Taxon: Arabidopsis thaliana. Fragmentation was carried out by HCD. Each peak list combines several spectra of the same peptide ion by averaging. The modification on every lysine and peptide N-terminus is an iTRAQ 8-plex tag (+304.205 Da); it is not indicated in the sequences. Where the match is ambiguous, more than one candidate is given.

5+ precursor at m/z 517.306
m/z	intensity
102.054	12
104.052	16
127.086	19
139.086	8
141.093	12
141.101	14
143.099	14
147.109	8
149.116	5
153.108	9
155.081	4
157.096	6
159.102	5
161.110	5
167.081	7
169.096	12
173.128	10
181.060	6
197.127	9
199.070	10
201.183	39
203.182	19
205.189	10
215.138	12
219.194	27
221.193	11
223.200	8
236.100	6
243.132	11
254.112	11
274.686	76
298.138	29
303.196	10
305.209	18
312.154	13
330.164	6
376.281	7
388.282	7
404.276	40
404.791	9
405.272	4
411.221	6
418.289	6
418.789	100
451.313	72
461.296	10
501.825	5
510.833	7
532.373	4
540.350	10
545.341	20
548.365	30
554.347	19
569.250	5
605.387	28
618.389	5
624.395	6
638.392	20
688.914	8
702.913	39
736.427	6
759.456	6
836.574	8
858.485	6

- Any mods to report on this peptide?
  The answer is no.

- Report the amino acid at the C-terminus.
  Residue: lysine (K).

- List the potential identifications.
  VKPSSPAELESLMGPK 0.95

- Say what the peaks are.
  y1 (451.313), y2 (548.365), y2++ (274.686), y3 (605.387), y3++ (303.196), y4 (736.427), b1 (404.276), b2 (836.574), b2++ (418.789), b4++ (510.833), b5++ (554.347), b7++ (638.392), b8++ (702.913), b9++ (759.456), b4-H2O++ (501.825), b5-H2O++ (545.341), b11-H2O++ (858.485), a1 (376.281), internal GP-CO (127.086), internal PA-CO (141.101), internal GP (155.081), internal PA (169.096), internal EL-CO (215.138), internal EL (243.132), internal PAE (298.138), internal LES-H2O (312.154), internal LES (330.164), internal PAEL (411.221), internal PSSPAE (569.250), imm E (102.054), imm M (104.052), tag ion (305.209), b1 13C (405.272)

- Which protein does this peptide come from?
  Glycine cleavage system H protein 1, mitochondrial (GDH1, P25855), residues 137 to 152.

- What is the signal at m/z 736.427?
  m/z 736.427: y4, the last 4 residues (MGPK), charge 1+.

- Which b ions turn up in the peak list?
  b1, b2, b4, b5, b7, b8 and b9.

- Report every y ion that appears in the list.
  y1, y2, y3 and y4.